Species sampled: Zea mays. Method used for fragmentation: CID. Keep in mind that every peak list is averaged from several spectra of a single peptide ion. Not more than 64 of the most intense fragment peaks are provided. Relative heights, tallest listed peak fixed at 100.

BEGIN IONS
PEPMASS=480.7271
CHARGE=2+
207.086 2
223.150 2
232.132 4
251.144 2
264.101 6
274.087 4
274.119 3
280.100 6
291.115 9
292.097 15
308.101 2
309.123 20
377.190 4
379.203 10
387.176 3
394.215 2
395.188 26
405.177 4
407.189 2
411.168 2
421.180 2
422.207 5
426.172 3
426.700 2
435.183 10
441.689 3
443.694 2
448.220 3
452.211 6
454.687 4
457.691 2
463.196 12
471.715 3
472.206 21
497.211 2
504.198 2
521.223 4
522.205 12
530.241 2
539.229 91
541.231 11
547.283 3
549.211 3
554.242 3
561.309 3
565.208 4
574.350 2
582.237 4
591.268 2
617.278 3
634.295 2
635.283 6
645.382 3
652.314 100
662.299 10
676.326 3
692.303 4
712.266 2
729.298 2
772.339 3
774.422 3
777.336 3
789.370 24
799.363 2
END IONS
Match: GNHIC(+57.02)FGR
Conf.: confident, 99%
Modifications: carbamidomethylation on C5
Monoisotopic mass: 959.4396 Da
Share of listed intensity explained: 76%
Protein: Large ribosomal subunit protein uL16c (rpl16, P08528)
Position in protein: 24-31
Fragment annotation:
223.150,int HI-CO
232.132,y2
251.144,int HI
274.119,int IC(+57.02)
291.115,b3-H2O
292.097,b3-NH3
308.101,int C(+57.02)F
309.123,b3
379.203,y3
394.215,a4
395.188,y6++
405.177,b4-NH3
411.168,int HIC(+57.02)
421.180,int IC(+57.02)F
422.207,b4
443.694,y7-NH3++
452.211,y7++
471.715,prec-H2O++
472.206,prec-NH3++
521.223,y4-H2O
522.205,y4-NH3
539.229,y4
554.242,a5
565.208,b5-NH3
582.237,b5
635.283,y5-NH3
652.314,y5
712.266,b6-NH3
729.298,b6
772.339,y6-NH3
789.370,y6